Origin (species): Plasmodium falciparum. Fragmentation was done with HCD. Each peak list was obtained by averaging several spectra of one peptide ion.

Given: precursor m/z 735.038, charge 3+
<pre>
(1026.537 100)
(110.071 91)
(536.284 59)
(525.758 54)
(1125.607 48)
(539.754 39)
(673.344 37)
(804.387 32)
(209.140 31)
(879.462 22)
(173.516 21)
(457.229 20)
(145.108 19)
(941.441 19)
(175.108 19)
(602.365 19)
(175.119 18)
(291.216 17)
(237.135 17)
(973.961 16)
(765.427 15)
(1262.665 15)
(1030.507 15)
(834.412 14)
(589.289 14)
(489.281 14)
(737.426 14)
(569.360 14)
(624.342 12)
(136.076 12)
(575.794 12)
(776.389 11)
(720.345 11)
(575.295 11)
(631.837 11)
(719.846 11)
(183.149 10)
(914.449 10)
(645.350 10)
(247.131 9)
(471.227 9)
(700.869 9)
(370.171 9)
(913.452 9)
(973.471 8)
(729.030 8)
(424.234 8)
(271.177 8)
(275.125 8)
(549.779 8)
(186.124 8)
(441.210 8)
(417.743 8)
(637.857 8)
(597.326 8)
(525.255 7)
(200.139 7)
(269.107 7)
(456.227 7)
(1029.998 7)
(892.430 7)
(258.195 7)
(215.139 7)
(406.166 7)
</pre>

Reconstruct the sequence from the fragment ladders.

Given a precursor m/z of 735.038 and a charge of 3+, the neutral mass equals 2202.092 Da.

We read the y series from the C-terminus, starting from water plus a proton (19.018):
y1 175.119: +156.101 = R
y? 489.281: +314.162 = a stretch of undetermined residues
y? 602.365: +113.084 = L/I
y? 765.427: +163.062 = Y
y? 879.462: +114.035 = N
y? 1026.537: +147.075 = F
y? 1125.607: +99.070 = V
y? 1262.665: +137.058 = H
Mass difference, last y ion to MH+: 940.43 = a stretch of undetermined residues

b series, N-terminal end first, starting from the mass of a proton (1.007):
b1 258.195: +257.188 = L/I with the terminal +144.10
b3 536.284: +278.089 = a gap consistent with D + Y, or F + M, or M + M(+15.99)
b4 673.344: +137.060 = H
b5 804.387: +131.043 = M
b6 941.441: +137.054 = H

These steps get as far as (+144.10)-L[gap 278.089]HMHHVFNYL[gap 314.162]R, leaving the gaps open. Read L as L or I.

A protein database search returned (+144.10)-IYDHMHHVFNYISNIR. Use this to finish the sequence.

The gap of 278.089 is YD, calculated 278.090.
The gap of 314.162 is SNI, calculated 314.159.
Whole peptide: calculated 2202.091 Da, measured 2202.092.

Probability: 99%
Assigned peaks: 175.119: y1 +R, 489.281: y4 +SNI, 602.365: y5 +I, 765.427: y6 +Y, 879.462: y7 +N, 1026.537: y8 +F, 1125.607: y9 +V, 1262.665: y10 +H, 631.837: y10²⁺, 834.412: y13²⁺ +HMH, 973.471: y15²⁺ +YD, 258.195: b1 +(+144.10)-I, 536.284: b3 +YD, 673.344: b4 +H, 804.387: b5 +M, 941.441: b6 +H, 471.227: b6²⁺, 539.754: b7²⁺ +H, 589.289: b8²⁺ +V, 719.846: b10²⁺ +FN, 271.177: y2-NH3, 892.430: b13-H2O²⁺, 645.350: a4, 776.389: a5, 913.452: a6, 729.030: parent-H2O³⁺, 209.140: int HV-CO, 237.135: int HV, 247.131: int HH-CO, 269.107: int HM, 275.125: int HH, 406.166: int HMH, 110.071: immonium H, 136.076: immonium Y, 145.108: cleaved tag, 720.345: b10²⁺ 13C, 914.449: a6 13C, 973.961: y15²⁺ 13C